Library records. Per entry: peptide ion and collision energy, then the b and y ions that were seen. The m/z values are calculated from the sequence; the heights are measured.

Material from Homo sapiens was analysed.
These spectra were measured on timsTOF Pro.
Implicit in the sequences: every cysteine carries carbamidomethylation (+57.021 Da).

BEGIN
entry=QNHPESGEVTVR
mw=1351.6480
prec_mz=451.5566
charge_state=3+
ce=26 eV
MZ, Abund, annotation
274.187, 60, y2
375.235, 74, y3
380.168, 53, b3
474.303, 100, y4
487.251, 42, y9++
606.263, 46, b5
612.802, 53, y11++
660.367, 40, y6
747.400, 32, y7
876.442, 31, y8
END

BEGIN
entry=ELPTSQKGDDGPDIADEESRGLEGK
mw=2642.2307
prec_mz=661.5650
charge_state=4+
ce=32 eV
MZ, Abund, annotation
502.754, 32, y9++
564.762, 65, b11++
595.786, 100, y11++
652.328, 46, y12++
659.383, 64, y6
709.842, 50, y13++
746.416, 35, y7
758.368, 34, y14++
844.392, 14, y16++
901.906, 33, y17++
930.416, 55, y18++
994.464, 31, y19++
1004.501, 87, y9
1102.009, 34, y21++
1119.528, 62, y10
1190.565, 31, y11
1225.570, 34, b12
1303.649, 12, y12
END

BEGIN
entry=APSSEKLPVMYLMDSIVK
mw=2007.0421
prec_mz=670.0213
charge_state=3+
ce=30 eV
MZ, Abund, annotation
246.181, 78, y2
405.721, 96, b8++
446.297, 88, y4
455.256, 63, b9++
472.204, 84, b5
520.776, 74, b10++
550.280, 97, y9++
561.324, 62, y5
600.299, 28, b6
602.308, 96, b11++
648.341, 100, y11++
692.365, 75, y6
713.383, 95, b7
768.930, 100, y13++
805.449, 53, y7
825.399, 73, b15++
909.504, 78, b9
920.483, 62, y16++
968.512, 68, y8
1040.544, 68, b10
1099.553, 23, y9
1203.608, 33, b11
END

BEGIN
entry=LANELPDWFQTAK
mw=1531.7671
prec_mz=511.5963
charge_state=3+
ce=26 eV
MZ, Abund, annotation
299.171, 54, b3
447.256, 100, y4
496.745, 69, y8++
541.298, 46, b5
594.325, 7, y5
753.378, 56, b7
780.404, 61, y6
992.484, 29, y8
END